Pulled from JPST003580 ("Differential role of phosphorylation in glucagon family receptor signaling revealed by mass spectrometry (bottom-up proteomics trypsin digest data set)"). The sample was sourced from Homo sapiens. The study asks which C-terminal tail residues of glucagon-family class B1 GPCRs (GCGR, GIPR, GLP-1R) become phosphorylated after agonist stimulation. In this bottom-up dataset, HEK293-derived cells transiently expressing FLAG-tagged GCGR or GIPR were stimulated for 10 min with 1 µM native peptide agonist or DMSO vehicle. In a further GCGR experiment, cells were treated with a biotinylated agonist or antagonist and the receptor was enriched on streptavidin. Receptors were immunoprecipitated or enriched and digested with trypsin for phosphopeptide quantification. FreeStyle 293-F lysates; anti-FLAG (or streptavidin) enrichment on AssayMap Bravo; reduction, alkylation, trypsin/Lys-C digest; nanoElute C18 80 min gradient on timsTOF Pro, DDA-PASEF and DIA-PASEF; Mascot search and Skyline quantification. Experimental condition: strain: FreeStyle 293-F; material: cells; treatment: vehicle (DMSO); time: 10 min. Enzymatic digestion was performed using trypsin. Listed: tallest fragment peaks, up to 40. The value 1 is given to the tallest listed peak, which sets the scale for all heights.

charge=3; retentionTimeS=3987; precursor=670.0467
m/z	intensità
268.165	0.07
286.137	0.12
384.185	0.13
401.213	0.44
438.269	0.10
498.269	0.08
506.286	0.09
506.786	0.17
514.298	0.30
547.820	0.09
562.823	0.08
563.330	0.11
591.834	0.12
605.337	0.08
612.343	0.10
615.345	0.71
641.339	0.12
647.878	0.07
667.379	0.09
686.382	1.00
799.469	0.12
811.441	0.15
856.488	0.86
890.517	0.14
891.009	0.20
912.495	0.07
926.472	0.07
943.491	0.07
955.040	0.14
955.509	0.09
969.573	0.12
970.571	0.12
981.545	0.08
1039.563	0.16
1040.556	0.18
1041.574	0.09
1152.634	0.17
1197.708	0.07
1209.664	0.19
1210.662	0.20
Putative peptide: VEGLYLHNLLGLATLPER (very strong, 99%)
Mods: none
Formula: C92H150N24O26
Theoretical neutral mass: 2007.1153 Da
Species: Homo sapiens
Observed mass: 2007.118 Da
Cleavage: one end was not made by the enzyme
Order not shown by the fragments: L4-L6, H7-N8, P16-R18
What each peak is: b3+ = 286.137; y3-NH3+ = 384.185; y3+ = 401.213; y4+ = 514.298; b11++ = 605.337; y5+ = 615.345; y12++ = 667.379; y6+ = 686.382; y7+ = 799.469; y8+ = 856.488; y16++ = 890.517; b8+ = 926.472; y17++ = 955.040; y9+ = 969.573; y9+ isotope = 970.571; b9+ = 1039.563; b10+ = 1152.634; b11+ = 1209.664; b11+ isotope = 1210.662